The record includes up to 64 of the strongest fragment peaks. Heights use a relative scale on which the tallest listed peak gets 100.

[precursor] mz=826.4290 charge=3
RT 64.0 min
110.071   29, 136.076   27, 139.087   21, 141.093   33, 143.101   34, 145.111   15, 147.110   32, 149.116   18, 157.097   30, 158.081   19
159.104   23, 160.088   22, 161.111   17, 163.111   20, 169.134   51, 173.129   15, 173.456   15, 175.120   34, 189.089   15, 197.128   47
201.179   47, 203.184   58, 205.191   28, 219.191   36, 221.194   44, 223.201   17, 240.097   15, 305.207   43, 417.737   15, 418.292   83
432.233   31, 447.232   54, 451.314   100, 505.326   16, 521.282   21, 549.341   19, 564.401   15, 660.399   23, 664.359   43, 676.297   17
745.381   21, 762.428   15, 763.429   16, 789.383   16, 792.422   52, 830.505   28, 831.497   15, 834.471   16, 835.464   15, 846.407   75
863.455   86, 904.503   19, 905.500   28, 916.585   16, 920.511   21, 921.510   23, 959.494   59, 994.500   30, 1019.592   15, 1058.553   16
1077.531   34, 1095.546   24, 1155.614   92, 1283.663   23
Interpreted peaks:
- 175.120: y1
- 418.292: b1
- 447.232: y5
- 549.341: b2
- 664.359: b3
- 676.297: y7
- 789.383: y8
- 792.422: b4
- 835.464: a5
- 846.407: y9
- 863.455: b5
- 959.494: y10
- 994.500: b6
- 1058.553: y11
- 1077.531: b7-H2O
- 1095.546: b7
- 1155.614: y12
- 1283.663: y14
Matches:
- [iTRAQ8plex]-IMDQAMTVGAPVIGLNDSGGAR (almost certain, 99%)
PTMs: an iTRAQ 8-plex tag on the N-terminus | Molecular formula: C97[13C]7H177N30[15N]O34S2 | Bond coverage: 16 of 21 | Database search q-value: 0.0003

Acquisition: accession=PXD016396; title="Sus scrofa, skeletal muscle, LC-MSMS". Species of origin: Sus scrofa domesticus. Experimental condition: run type: fraction series; strain: Duroc x Landrace x Large White crossbred; material: longissimus dorsi skeletal muscle; multiplexed diets: control (1.31% lysine), lysine deficiency (0.83% lysine), lysine rescue, pooled reference; fraction: 8. Proteins were cut into peptides with trypsin. Fragmentation was carried out by HCD, with Orbitrap Fusion as the instrument.